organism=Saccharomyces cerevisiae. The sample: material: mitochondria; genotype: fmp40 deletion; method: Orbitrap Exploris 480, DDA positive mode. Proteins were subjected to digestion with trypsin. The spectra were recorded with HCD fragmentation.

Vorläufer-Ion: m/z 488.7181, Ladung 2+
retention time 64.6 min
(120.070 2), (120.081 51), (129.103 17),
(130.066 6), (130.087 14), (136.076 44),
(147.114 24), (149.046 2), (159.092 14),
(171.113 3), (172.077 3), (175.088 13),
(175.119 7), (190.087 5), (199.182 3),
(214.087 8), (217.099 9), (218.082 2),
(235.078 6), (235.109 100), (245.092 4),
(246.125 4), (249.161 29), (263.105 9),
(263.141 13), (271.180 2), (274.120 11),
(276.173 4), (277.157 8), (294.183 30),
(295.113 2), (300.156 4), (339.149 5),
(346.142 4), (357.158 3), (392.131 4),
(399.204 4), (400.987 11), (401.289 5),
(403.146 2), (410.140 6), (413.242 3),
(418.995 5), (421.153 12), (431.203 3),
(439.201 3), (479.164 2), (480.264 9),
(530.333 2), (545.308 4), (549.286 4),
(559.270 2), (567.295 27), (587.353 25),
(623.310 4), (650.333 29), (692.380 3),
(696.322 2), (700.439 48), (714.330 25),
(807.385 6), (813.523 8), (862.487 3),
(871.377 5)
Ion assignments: a2 (235.109) | Imm-F (120.081) | y2 (294.183) | y5-CH4SO (650.333) | y4 (567.295) | y5 (714.330) | y1 (147.114) | y1-H2O (129.103) | Imm-W (159.092) | y1-NH3 (130.087) | int(M[Oxidation]SW) (421.153) | int(SW) (274.120) | y3 (480.264) | b2 (263.105) | y2-NH3 (277.157) | b3 (410.140) | int(M[Oxidation]S) (235.078) | int(SW-CO) (246.125) | b2-H2O (245.092) | y2-H2O (276.173) | b3-CH4SO (346.142) | y4-H2O (549.286) | b3-H2O (392.131) | y6-CH4SO++ (399.204) | y6++ (431.203) | y5-H2O (696.322) | int(FM[Oxidation]) (295.113) | b4-H2O (479.164) | int(M[Oxidation]SW-H2O) (403.146)
Call: DFM[Oxidation]SWFK
Match probability: 99%
Modifications: oxidation on M3
Formula: C47H61N9O12S
Precursor mass error: +5.7 ppm
Intensity explained: 59%
Cleavages seen: 6 of 6
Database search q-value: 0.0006
From protein: Large ribosomal subunit protein mL50 (MRPL13, Q02204)
Protein's organism: Saccharomyces cerevisiae
Cleavage: one end was not made by the enzyme